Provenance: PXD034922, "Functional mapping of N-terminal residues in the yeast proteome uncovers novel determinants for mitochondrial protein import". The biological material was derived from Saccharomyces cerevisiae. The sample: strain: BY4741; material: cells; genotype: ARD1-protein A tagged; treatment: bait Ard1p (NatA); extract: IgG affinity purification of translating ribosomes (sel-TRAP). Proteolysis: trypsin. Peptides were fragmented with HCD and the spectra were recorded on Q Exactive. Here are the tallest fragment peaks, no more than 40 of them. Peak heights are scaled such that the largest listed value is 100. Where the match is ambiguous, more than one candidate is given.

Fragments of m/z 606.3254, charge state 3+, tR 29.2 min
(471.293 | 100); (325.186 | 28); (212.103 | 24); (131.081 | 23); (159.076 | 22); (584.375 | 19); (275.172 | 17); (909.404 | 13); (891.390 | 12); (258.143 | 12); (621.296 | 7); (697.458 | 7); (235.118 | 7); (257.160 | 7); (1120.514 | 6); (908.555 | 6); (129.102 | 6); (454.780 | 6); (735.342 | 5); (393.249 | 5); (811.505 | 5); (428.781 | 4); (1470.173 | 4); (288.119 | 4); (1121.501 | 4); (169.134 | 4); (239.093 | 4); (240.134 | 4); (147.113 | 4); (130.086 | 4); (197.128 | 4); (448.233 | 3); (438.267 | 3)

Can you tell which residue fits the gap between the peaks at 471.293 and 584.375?
The step is 113.082; leucine or isoleucine (L/I) has residue mass 113.084 and matches it.

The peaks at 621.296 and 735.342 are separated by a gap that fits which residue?
Subtraction gives 114.046, which matches the residue mass of asparagine (N) (114.043).

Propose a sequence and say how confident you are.
1. SAEPHVNSSPNLIPVQK - secure

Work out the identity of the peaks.
mz,ion
129.102,y1-H2O
130.086,y1-NH3
131.081,a2
147.113,y1
159.076,b2
169.134,int(PV-CO)
197.128,int(PV)
212.103,int(PN)
235.118,int(PH)
257.160,y2-H2O
258.143,y2-NH3
275.172,y2
288.119,b3
325.186,int(PNL)
448.233,int(PHVN)
454.780,y8(2+)
471.293,y4
584.375,y5
621.296,b6
697.458,y6
735.342,b7
811.505,y7
891.390,b9-H2O
908.555,y8
909.404,b9
1120.514,b11

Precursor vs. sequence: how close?
A theoretical m/z of 606.3232 puts the error at +3.6 ppm.